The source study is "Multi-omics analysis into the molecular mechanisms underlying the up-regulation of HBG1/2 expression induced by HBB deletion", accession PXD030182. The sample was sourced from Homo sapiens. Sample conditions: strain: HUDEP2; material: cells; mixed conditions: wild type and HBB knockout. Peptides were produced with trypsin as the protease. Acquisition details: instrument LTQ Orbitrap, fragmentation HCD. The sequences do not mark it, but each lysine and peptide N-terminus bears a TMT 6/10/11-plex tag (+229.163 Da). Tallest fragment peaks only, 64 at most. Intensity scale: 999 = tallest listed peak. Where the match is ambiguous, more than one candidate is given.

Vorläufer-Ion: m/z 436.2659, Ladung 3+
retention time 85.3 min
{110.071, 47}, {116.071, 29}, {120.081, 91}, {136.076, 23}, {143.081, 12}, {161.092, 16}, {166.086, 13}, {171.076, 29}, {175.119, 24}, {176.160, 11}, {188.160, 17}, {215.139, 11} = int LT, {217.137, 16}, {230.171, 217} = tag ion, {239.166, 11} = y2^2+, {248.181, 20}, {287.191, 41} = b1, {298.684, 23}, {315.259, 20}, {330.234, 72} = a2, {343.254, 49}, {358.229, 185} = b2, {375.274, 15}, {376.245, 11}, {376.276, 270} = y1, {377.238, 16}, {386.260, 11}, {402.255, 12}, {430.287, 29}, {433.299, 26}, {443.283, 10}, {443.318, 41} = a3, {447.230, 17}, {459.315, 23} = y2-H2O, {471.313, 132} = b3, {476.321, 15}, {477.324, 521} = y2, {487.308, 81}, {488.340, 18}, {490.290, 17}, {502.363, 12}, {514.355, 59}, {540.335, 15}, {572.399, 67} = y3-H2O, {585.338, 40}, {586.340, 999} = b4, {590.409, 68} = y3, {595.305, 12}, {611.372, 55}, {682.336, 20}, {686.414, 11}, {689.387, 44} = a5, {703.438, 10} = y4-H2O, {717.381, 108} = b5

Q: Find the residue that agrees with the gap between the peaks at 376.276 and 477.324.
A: The peaks are 101.048 apart, matching threonine (T) with residue mass 101.048.

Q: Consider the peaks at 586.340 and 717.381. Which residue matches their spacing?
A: Gap: 131.041 | Match: methionine (M) | Residue mass: 131.040

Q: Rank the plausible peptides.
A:
1. GALDMLTK (prob. 0.99)

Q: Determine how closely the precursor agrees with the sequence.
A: The theoretical value, m/z 436.2650, yields a relative error of +2.0 ppm.

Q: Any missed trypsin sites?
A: None.

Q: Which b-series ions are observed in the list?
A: b1, b2, b3, b4 and b5.